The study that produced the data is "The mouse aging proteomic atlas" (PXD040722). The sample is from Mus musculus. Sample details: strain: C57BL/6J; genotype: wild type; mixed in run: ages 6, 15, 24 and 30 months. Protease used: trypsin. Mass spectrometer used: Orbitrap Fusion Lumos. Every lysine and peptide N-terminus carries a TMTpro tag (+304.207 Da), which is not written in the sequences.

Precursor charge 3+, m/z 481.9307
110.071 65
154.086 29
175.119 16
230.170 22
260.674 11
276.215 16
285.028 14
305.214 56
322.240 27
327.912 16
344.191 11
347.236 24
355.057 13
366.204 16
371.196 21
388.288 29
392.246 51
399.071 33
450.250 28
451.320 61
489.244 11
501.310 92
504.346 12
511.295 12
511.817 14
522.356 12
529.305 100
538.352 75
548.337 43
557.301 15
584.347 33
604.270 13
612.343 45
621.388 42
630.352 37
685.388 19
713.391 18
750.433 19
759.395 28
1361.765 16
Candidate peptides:
  SHTEM[Oxidation]SK (0.99)
Modifications: oxidation on M5
Formula: C48[13C]14H104N12[15N]4O20S
Theoretical neutral mass: 1442.7685 Da
Matched intensity: 60%
Cleavages seen: 6 of 6
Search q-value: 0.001
Source protein: Rho-associated protein kinase 1 (Rock1, P70335)
Peak assignments: 110.071: Imm-H, 260.674: y2-H2O++, 305.214: intact tag, 371.196: b4-H2O++, 392.246: b1, 451.320: y1, 501.310: a2, 511.295: b2-H2O, 529.305: b2, 538.352: y2, 612.343: b3-H2O, 621.388: y3-CH4SO, 630.352: b3, 685.388: y3, 750.433: y4-CH4SO, 759.395: b4